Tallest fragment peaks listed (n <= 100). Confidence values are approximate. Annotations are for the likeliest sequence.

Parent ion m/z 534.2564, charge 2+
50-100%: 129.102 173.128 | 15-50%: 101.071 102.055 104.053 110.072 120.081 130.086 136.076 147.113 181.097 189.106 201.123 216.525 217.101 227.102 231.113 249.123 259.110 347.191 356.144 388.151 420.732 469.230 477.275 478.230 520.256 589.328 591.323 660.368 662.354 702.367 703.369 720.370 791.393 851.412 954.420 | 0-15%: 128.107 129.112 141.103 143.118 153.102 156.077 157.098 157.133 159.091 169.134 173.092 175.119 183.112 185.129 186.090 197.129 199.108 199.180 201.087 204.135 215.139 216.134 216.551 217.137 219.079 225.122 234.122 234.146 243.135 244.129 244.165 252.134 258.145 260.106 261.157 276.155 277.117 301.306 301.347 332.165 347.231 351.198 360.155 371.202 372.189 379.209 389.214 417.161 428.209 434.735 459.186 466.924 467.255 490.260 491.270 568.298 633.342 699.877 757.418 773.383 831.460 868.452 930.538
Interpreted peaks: {"147.113": "y1", "261.157": "y2", "389.214": "y3", "520.256": "y4", "633.342": "y5", "720.370": "y6", "851.412": "y7", "954.420": "y8", "217.101": "b2", "129.102": "y1-H2O", "130.086": "y1-NH3", "244.129": "y2-NH3", "371.202": "y3-H2O", "372.189": "y3-NH3", "702.367": "y6-H2O", "417.161": "b4-H2O", "189.106": "a2", "332.165": "MSL internal", "101.071": "immonium Q", "104.053": "immonium M"}
Sequence: LCMSLMQNK
Assignment confidence: 99%
Chemical formula: C43H78N12O13S3
Theoretical neutral mass: 1066.4973 Da
Bonds covered: 8 of 8
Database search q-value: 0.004
Measured neutral mass: 1066.498 Da

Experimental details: Derived from Mus musculus. Experimental condition: strain: C57BL/10J; extract: SDS lysate, MED FASP LysC and trypsin digest. The proteins underwent trypsin digestion. Measured on Q Exactive HF (HCD).